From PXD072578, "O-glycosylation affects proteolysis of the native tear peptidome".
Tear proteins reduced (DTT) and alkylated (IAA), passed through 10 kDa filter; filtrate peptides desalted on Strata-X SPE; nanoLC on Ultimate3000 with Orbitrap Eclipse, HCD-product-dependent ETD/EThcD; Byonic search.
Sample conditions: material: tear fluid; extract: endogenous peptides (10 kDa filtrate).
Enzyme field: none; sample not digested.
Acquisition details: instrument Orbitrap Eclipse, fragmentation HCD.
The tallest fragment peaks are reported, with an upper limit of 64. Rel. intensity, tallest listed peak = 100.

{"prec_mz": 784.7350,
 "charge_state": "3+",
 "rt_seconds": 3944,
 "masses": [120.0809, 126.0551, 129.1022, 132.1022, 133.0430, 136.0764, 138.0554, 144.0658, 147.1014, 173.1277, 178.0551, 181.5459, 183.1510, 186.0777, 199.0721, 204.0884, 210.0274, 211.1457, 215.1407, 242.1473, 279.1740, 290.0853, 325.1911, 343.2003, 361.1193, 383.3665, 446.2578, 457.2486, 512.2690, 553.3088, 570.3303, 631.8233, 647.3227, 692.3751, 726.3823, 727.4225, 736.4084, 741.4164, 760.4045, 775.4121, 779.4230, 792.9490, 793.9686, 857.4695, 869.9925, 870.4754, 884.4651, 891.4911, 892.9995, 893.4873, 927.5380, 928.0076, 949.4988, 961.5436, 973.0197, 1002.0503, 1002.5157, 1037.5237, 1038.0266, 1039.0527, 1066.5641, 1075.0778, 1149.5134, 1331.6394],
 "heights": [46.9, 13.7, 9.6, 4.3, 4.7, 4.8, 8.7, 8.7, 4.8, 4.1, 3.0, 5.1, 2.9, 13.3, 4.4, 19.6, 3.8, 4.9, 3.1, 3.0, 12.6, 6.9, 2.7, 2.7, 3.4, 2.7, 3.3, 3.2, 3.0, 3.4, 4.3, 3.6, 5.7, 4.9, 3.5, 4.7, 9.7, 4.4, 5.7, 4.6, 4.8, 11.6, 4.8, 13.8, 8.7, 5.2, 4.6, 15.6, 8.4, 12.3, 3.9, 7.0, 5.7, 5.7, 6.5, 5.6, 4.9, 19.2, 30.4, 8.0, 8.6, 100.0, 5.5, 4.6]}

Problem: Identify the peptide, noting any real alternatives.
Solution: AGITNLKKC(cam)STSPLLEAC(cam)EFL, probability 0.99

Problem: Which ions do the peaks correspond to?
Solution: 132.1022: y1, 279.1740: y2, 242.1473: b3, 343.2003: b4, 457.2486: b5, 570.3303: b6, 736.4084: b14 2+, 792.9490: b15 2+, 857.4695: b16 2+, 892.9995: b17 2+, 973.0197: b18 2+, 1037.5237: b19 2+, 325.1911: b4-H2O, 553.3088: b6-NH3, 884.4651: b17-NH3 2+, 361.1193: internal-EAC(cam), 120.0809: imm. F, 133.0430: imm. C(cam), 1038.0266: b19 2+ isotope

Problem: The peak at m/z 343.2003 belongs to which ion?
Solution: The peak at m/z 343.2003 is b4: the first 4 residues (AGIT), charge 1+.